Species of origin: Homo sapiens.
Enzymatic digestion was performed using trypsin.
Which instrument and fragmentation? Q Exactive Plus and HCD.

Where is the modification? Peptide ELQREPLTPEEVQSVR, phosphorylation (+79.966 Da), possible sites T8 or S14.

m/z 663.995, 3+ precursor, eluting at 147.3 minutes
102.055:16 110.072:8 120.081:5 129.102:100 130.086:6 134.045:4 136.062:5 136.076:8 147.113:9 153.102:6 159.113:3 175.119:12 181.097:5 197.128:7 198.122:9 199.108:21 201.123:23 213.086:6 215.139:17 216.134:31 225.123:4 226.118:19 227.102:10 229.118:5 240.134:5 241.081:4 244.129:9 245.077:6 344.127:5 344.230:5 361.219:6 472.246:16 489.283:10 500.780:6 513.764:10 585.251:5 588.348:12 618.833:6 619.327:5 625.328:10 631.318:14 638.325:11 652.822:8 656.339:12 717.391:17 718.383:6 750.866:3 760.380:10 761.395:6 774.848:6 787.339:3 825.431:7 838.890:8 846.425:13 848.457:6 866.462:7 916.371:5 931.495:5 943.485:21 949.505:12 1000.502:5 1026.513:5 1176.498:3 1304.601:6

Looking at y8++ at 472.246, y6 at 717.391 and y8 at 943.485, the match is with T8, not with S14. Position of the modification: T8. Written out: ELQREPLT(ph)PEEVQSVR.

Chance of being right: 99%
Matched peaks: 175.119 [y1 +R], 361.219 [y3 +SV], 489.283 [y4 +Q], 588.348 [y5 +V], 717.391 [y6 +E], 846.425 [y7 +E], 943.485 [y8 +P], 472.246 [y8++], 656.339 [b5], 866.462 [b7 +PL], 1026.513 [y9-H3PO4], 513.764 [y9-H3PO4++], 618.833 [y11-H3PO4++], 761.395 [y13-H3PO4++], 825.431 [y14-H3PO4++], 225.123 [b2-H2O], 638.325 [b5-H2O], 848.457 [b7-H2O], 949.505 [b8-H3PO4], 652.822 [b11-H3PO4++], 102.055 [a1], 215.139 [a2]